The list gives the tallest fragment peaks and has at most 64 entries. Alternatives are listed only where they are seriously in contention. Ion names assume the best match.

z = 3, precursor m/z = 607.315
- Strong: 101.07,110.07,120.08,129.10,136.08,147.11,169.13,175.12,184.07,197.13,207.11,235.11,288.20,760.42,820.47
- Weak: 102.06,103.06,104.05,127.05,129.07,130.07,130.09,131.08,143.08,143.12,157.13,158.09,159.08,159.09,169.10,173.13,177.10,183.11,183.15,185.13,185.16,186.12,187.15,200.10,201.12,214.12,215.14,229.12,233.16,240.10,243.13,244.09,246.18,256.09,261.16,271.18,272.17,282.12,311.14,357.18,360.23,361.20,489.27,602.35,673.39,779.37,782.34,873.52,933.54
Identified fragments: y1 147.11; y2 246.18; y3 360.23; y4 489.27; y5 602.35; y6 673.39; y7 760.42; y8 873.52; y1-H2O 129.10; y1-NH3 130.09; b2-H2O 127.05; b3-H2O 256.09; b9-H2O 782.34; internal-GAA 200.10; internal-AAA 214.12; internal-LEN 357.18; imm(Q) 101.07; imm(E) 102.06; imm(F) 120.08
Assignment: GSEQGAAAQFLSALENVK
P(correct): 90%
Modified residues: none; Theoretical neutral mass: 1818.9112 Da; Matched intensity: 43%; Bond coverage: 8 of 17; Protein: chitin synthase (chs-5, Q7RVP6); Position in protein: 640-657; Observed mass: 1818.923 Da

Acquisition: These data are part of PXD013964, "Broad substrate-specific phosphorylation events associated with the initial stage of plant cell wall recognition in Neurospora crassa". Source organism: Neurospora crassa. Experimental condition: strain: FGSC 2489; genotype: wild type; medium: Vogel's salts, pre-grown on 2% sucrose; treatment: cellobiose; dose: 0.5%; time: 2 minute. The proteins had been digested by trypsin. MS instrument: Q Exactive.